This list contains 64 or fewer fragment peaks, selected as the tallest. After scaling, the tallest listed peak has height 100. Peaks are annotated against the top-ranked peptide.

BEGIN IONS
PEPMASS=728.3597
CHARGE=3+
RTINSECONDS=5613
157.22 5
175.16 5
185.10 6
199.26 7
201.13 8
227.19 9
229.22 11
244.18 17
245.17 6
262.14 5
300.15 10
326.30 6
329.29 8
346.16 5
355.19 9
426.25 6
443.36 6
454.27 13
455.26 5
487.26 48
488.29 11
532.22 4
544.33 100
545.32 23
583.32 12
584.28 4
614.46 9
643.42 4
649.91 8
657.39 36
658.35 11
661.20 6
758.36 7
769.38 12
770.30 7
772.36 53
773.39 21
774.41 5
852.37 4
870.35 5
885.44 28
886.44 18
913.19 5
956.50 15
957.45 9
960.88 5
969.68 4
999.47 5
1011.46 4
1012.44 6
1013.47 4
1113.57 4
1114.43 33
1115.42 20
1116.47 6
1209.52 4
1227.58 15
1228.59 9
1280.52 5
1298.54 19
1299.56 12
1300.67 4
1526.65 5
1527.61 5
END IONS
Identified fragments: y1 175.16, y2-H2O or y4²⁺ 244.18, y2 262.14, y6²⁺ 329.29, b4 355.19, a5 426.25, y8²⁺ 443.36, b5 454.27, b5 M+1 455.26, y4 487.26, y4 M+1 488.29, y5 544.33, y5 M+1 545.32, b6 583.32, b6 M+1 584.28, b11²⁺ 614.46, b12²⁺ 649.91, y6 657.39, y6 M+1 658.35, b7 769.38, b7 M+1 770.30, y7 772.36, y7 M+1 773.39, b8-H2O 852.37, b8 870.35, y8 885.44, y8 M+1 886.44, y9 956.50, y9 M+1 957.45, b9 999.47, b10 1114.43, b10 M+1 1115.42, b11-H2O 1209.52, b11 1227.58, b11 M+1 1228.59, b12-H2O 1280.52, b12 1298.54, b12 M+1 1299.56, b14 1526.65, b14 M+1 1527.61
Potential peptides:
- AGPEVEWTEDLALDLGPQSR, probability 99%
Modifications: none
Elemental formula: C95H147N25O34
Cleavages seen: 15 of 19
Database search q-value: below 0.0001
Species: Mus musculus
Residues whose order the peaks leave open: A1-E4, P17-Q18

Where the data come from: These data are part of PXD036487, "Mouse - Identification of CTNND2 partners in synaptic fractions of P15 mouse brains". Source species: Mus musculus. Recorded for this sample: strain: Swiss; material: brain synaptic membrane fraction; time: postnatal day 15. Digested with trypsin. Instrument and fragmentation method: Orbitrap Fusion, HCD. MS2 resolution: low (0.5 m/z tolerance).